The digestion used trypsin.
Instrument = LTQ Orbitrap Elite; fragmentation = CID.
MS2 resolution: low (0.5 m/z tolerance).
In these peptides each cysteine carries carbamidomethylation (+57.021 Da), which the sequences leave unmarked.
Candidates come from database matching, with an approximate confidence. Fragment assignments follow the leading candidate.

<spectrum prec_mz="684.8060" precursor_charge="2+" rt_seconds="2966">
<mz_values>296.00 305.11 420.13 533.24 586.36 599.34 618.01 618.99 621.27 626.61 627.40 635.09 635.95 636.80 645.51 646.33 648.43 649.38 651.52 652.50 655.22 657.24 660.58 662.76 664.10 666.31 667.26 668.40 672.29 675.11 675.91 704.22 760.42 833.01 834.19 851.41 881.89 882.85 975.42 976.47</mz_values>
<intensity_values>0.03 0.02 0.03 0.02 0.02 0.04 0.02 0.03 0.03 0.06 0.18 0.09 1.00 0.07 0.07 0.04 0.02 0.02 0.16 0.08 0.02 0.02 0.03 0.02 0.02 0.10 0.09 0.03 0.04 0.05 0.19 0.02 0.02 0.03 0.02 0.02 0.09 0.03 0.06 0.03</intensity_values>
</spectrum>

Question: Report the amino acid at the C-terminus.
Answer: Lysine [K].

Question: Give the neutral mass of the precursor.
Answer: (m/z − 1.00728) × 2 = 1367.597 Da.

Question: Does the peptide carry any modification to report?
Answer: Yes, namely phosphorylation on S1.

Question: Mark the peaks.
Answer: 305.11 = y3+ +GTK, 420.13 = y4+ +D, 533.24 = y5+ +I, 760.42 = y7+ +NL, 975.42 = y9+ +SQ, 296.00 = b3-H3PO4+, 851.41 = b8-H3PO4+, 635.95 = precursor-H3PO4++, 675.91 = precursor-H2O++, 976.47 = y9+ M+1

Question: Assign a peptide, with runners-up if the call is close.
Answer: S[+79.9663]PESQNLIDGTK, 0.98